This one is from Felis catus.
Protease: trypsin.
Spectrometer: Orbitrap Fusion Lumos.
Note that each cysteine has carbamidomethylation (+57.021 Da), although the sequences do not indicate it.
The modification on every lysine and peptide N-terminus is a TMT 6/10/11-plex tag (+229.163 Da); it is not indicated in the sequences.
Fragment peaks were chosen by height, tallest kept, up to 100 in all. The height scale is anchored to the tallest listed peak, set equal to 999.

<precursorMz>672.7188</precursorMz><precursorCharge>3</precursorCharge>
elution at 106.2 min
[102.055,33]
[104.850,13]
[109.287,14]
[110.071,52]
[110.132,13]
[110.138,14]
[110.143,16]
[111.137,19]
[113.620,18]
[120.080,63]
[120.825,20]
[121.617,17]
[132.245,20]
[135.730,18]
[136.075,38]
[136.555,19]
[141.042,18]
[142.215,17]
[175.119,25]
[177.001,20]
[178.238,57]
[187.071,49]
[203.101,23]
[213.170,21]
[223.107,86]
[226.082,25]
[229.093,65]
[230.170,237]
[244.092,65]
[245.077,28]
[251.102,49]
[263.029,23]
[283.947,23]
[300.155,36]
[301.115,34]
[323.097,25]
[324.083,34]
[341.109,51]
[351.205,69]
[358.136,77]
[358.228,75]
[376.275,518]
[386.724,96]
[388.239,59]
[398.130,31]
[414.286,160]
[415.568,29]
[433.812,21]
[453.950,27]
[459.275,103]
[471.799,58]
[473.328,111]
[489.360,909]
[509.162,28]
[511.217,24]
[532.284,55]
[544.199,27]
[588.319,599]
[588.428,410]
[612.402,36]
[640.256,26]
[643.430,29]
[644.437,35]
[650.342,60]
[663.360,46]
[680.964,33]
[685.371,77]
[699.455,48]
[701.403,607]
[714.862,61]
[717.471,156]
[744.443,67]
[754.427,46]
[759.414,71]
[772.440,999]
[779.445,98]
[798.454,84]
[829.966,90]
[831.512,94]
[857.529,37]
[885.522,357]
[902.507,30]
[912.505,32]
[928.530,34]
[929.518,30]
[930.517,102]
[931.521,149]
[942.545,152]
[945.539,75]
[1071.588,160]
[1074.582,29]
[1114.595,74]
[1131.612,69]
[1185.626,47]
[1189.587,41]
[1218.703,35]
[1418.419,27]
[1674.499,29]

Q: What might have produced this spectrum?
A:
1. QTPELFEDVVRPK, probability 0.90

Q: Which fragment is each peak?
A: 102.055 = Imm-E; 120.080 = Imm-F; 230.170 = tag ion; 358.228 = b1; 376.275 = y1; 414.286 = y5^2; 459.275 = b2; 471.799 = y6^2; 473.328 = y2; 612.402 = y3-NH3; 685.371 = b4; 779.445 = y11^2; 798.454 = b5; 829.966 = y12^2; 1189.587 = b8; 1218.703 = y8

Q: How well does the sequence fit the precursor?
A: Computed m/z 672.7225, giving -5.5 ppm error.

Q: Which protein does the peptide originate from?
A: Fatty acid synthase (FASN, A0ABI7YDG3), residues 2138 to 2150.

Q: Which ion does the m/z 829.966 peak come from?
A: Peak at m/z 829.966, assigned y12^2: the last 12 residues (TPELFEDVVRPK), charge 2+.